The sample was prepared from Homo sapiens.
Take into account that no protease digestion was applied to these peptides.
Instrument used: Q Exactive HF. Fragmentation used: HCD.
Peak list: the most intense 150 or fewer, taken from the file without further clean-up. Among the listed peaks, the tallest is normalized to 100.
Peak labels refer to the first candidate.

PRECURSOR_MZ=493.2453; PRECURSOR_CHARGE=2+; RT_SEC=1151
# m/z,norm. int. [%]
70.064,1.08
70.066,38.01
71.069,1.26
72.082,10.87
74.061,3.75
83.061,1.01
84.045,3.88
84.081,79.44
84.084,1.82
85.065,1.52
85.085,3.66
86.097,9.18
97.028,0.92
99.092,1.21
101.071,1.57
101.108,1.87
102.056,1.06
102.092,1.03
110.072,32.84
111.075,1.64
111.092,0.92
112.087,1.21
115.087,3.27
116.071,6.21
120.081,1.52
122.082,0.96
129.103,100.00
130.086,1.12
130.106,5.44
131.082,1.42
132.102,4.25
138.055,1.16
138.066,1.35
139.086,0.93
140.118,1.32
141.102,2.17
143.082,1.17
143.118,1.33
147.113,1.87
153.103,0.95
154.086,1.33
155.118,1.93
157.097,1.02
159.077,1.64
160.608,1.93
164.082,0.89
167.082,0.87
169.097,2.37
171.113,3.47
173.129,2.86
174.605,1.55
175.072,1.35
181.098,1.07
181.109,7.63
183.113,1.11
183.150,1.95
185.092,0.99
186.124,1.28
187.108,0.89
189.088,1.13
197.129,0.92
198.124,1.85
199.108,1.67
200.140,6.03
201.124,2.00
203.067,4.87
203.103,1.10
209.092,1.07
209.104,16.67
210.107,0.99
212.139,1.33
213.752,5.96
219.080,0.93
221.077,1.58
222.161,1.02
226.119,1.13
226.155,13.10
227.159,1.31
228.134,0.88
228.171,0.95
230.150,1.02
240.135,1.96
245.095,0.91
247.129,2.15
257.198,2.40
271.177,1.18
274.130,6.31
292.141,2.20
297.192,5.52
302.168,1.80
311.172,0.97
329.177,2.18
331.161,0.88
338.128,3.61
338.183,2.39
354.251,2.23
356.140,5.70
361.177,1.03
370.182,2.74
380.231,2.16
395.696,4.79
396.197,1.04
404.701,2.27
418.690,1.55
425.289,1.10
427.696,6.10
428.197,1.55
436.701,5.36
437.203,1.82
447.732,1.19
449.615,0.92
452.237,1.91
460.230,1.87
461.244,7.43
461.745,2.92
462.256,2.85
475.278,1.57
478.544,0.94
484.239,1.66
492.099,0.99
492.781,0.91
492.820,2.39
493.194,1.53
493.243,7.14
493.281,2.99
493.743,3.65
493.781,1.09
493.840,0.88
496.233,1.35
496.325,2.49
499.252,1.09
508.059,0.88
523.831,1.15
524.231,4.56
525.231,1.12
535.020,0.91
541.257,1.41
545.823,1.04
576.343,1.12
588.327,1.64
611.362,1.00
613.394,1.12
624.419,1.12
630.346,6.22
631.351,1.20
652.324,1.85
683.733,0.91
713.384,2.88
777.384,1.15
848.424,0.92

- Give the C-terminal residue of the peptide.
  Leucine or isoleucine, symbol L/I.

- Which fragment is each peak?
  132.10 y_1, 247.13 y_2, 462.26 y_4, 630.35 y_6, 777.38 y_7, 848.42 y_8, 209.10 b_2, 356.14 b_3, 524.23 b_5, 652.32 b_6, 370.18 b_7^2+, 427.70 b_8^2+, 713.38 y_7-64, 292.14 b_3-64, 338.13 b_3-18, 460.23 b_5-64, 588.33 b_6-64, 361.18 b_7-18^2+, 418.69 b_8-18^2+, 181.11 a_2, 496.23 a_5, 461.24 precursor-64^2+, 484.24 precursor-18^2+, 493.24 precursor^2+, 297.19 internal-PAK, 331.16 internal-KSD, 499.25 internal-PAKSD, 70.07 imm(P), 84.08 imm(K-17), 86.10 imm(L/I), 101.11 imm(K), 110.07 imm(H), 71.07 imm(P) isotope, 85.09 imm(K-17) isotope, 111.08 imm(H) isotope, 210.11 b_2 isotope, 428.20 b_8^2+ isotope, 461.75 precursor-64^2+ isotope, 493.74 precursor^2+ isotope, 525.23 b_5 isotope, 631.35 y_6 isotope

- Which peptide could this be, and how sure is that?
  HAM[Oxidation]PAKSDL (confidence 99%)

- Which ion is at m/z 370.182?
  m/z 370.182 is b_7^2+: the first 7 residues (HAMPAKS), charge 2+.

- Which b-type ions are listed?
  b2, b3, b5, b6, b7 and b8.